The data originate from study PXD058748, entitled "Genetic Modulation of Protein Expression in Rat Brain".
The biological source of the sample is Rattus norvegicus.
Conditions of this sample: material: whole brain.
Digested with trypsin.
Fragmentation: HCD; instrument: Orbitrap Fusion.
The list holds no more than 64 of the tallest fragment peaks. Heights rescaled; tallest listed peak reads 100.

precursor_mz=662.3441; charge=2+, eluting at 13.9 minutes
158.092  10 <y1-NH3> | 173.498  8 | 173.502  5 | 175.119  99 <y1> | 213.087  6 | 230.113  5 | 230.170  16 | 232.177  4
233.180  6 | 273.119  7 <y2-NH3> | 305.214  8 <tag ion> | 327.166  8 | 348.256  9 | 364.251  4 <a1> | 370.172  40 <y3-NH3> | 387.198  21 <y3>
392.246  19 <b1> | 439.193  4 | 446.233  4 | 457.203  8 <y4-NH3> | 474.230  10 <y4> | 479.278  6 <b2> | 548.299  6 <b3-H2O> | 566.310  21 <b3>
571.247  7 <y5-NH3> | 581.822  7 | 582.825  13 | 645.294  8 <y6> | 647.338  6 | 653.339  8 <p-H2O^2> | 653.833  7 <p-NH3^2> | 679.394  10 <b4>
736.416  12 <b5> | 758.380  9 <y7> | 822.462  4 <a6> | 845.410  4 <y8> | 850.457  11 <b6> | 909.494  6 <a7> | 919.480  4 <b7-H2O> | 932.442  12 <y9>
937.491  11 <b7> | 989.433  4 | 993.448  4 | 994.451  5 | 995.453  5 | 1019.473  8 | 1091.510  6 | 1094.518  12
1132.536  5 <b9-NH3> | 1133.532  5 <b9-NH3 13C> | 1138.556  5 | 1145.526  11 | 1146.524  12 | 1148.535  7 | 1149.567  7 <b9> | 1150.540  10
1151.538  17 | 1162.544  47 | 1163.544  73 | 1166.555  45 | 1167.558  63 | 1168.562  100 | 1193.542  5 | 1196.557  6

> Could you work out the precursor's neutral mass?
A neutral mass of 1322.674 Da follows from (m/z − 1.00728) × 2.

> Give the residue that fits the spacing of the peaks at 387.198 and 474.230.
A difference of 87.032 is observed; it matches serine (S), residue mass 87.032.

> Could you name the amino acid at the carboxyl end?
Residue: arginine (R).

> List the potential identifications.
(tmtpro)-SSSLGNSPDR
Probability: 99%

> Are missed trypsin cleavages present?
No.